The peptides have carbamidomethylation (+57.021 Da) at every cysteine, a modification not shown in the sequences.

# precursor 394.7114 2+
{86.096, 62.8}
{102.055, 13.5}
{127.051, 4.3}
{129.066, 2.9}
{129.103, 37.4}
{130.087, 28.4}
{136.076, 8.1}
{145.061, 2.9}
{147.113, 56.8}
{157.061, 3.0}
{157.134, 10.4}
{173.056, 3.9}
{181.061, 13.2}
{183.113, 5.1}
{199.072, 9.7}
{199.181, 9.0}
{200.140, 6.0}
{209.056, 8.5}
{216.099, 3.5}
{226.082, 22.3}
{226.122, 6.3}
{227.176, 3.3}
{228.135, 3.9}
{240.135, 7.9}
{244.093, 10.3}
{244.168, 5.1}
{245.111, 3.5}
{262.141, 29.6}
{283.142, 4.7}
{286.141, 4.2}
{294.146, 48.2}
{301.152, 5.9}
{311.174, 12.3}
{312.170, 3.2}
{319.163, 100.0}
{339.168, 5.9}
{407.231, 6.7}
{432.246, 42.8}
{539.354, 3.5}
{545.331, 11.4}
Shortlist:
#1 ENLLGDK (secure)
Modified residues: none; Formula: C33H57N9O13; Calculated mass: 787.4076 Da; Share of listed intensity explained: 74%; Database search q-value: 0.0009; Precursor neutral mass: 787.408 Da; Residues whose order the peaks leave open: E1-N2
Peak assignments: y3 319.163; Imm-L/I 86.096; y1 147.113; y4 432.246; y1-H2O 129.103; y2 262.141; y1-NH3 130.087; b2-H2O 226.082; a1 102.055; y5 545.331; b2 244.093; internal LL-CO 199.181; internal NL-CO 200.140; b3-H2O 339.168; y3-H2O 301.152; internal LGD 286.141; internal GD 173.056; internal NL 228.135; a2 216.099; y2-NH3 245.111; internal LL 227.176; internal GD-CO 145.061

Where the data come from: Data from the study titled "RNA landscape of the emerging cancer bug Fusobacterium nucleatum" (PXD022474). Sample origin: Fusobacterium nucleatum subsp. nucleatum ATCC 23726. Digestion was done with trypsin. Mass spectrometer: Orbitrap Fusion. Fragmentation method: HCD.